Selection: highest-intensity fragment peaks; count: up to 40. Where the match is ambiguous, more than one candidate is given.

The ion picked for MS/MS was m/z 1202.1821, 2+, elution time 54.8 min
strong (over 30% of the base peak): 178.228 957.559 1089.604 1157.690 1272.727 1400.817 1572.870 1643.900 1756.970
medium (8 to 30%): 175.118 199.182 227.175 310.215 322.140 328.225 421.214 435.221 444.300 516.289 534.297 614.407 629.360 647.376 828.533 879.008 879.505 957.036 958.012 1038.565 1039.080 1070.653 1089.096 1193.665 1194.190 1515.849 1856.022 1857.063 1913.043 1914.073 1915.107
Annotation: 175.118 y1 +R, 444.300 y4 +IGV, 614.407 y6 +GI, 828.533 y8 +TI, 957.559 y9 +E, 1070.653 y10 +I, 1157.690 y11 +S, 1272.727 y12 +D, 1400.817 y13 +K, 1515.849 y14 +D, 1572.870 y15 +G, 1643.900 y16 +A, 1756.970 y17 +L, 879.008 y17++, 1856.022 y18 +V, 1913.043 y19 +G, 957.036 y19++, 1038.565 y20++ +Y, 1089.096 y21++ +T, 227.175 b2 +LI, 328.225 b3 +T, 647.376 b6 +YGV, 310.215 b3-H2O, 629.360 b6-H2O, 199.182 a2, 1193.665 precursor-NH3++, 322.140 TYG internal, 879.505 y17++ M+1, 1089.604 y21++ M+1
Potential peptides:
- LITYGVLAGDKDSIETIGIIGVR	99%
Modifications: none; Monoisotopic mass: 2402.3421 Da; Mass error: +3.1 ppm; Matched intensity: 79%; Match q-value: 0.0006; Precursor neutral mass: 2402.350 Da; Order not shown by the fragments: T16-I17, G18-I19, I20-V22

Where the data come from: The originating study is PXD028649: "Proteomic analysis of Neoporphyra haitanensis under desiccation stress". Taxonomy: Pyropia haitanensis. The digestion used trypsin. How were the spectra acquired? On Orbitrap Fusion Lumos, using HCD.